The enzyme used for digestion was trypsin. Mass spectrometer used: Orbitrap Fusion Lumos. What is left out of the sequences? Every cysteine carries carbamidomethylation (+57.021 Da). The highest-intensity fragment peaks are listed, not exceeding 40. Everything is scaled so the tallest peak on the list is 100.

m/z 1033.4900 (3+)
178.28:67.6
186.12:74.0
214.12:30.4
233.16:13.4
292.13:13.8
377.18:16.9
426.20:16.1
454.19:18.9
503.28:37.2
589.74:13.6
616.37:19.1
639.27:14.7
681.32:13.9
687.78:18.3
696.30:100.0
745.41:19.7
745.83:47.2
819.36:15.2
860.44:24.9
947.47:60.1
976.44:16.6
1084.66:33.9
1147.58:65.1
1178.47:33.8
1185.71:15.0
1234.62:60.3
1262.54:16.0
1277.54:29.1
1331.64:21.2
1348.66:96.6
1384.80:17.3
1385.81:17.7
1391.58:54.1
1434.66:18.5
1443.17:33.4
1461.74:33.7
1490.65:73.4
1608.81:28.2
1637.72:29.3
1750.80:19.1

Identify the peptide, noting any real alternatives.
NVYQDNERDQEVFLNSLSSDEINELK, confident, 99%

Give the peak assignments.
a2	186.12
b2	214.12
internal YQ	292.13
b3	377.18
y4	503.28
y5	616.37
b11-17^2+	687.78
b11^2+	696.30
y6	745.41
b12^2+	745.83
b13^2+	819.36
y7	860.44
y8	947.47
b16^2+	976.44
y10	1147.58
y11	1234.62
b10	1262.54
y12-17	1331.64
y12	1348.66
b11	1391.58
y24-17^2+	1434.66
y24^2+	1443.17
y13	1461.74
b12	1490.65
y14	1608.81
b13	1637.72
b14	1750.80

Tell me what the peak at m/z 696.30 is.
You are looking at b11^2+ at m/z 696.30, which corresponds to the first 11 residues (NVYQDNERDQE), charge 2+.

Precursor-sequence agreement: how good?
Against the calculated m/z of 1033.4898, the error is +0.2 ppm.

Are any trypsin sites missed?
It contains 1, located after R8.

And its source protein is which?
DNA replication licensing factor MCM6 (MCM6, P53091), residues 492 to 517.